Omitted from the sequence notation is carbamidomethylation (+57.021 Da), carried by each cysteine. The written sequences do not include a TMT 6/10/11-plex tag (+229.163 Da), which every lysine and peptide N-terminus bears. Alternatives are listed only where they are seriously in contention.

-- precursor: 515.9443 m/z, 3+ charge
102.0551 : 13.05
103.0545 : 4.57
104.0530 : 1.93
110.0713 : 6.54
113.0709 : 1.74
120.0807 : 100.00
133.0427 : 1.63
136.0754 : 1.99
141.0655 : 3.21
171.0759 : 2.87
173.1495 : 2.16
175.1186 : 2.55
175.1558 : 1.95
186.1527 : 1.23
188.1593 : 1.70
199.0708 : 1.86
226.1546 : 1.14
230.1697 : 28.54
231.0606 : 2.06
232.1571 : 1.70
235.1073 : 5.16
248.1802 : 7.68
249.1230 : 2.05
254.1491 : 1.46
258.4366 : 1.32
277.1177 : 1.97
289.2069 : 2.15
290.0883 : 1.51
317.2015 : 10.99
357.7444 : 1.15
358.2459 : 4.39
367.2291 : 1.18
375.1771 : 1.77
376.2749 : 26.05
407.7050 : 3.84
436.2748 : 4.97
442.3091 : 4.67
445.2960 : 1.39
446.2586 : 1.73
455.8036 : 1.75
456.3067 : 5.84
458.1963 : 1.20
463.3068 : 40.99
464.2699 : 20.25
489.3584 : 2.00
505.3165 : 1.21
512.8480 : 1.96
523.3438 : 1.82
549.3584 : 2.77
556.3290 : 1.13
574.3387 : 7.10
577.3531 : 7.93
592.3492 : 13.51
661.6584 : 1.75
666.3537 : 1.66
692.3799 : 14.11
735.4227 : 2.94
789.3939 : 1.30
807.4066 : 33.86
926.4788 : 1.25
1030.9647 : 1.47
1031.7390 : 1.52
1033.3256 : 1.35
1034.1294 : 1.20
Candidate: SFLDDFESK, probability 0.99
Formula: C65[13C]8H110N12[15N]2O22
Monoisotopic mass: 1544.8128 Da
Matched intensity: 77%
Cleavages seen: 8 of 8
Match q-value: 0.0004
From protein: WAS/WASL-interacting protein family member 2 (Wipf2, Q6PEV3)
Taxon: Mus musculus
Neutral mass: 1544.811 Da
Assigned peaks: [(120.0807, "imm F"), (463.3068, "y2"), (807.4066, "b5"), (230.1697, "cleaved tag"), (376.2749, "y1"), (464.2699, "b2"), (692.3799, "b4"), (592.3492, "y3"), (102.0551, "imm E"), (317.2015, "b1"), (577.3531, "b3"), (574.3387, "y3-H2O"), (436.2748, "a2"), (549.3584, "a3"), (289.2069, "a1"), (231.0606, "int. DD"), (249.1230, "int. FE-CO"), (277.1177, "int. FE"), (446.2586, "b2-H2O"), (232.1571, "y2++"), (445.2960, "y2-H2O"), (789.3939, "b5-H2O")]

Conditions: Sampled organism(s): Mus musculus. Sample details: material: primary lung fibroblasts; tmt channels: control, hypoosmotic, hyperosmotic, low temperature, high temperature (duplicates) mixed in one run. The proteins underwent trypsin digestion. Acquired on Q Exactive with HCD.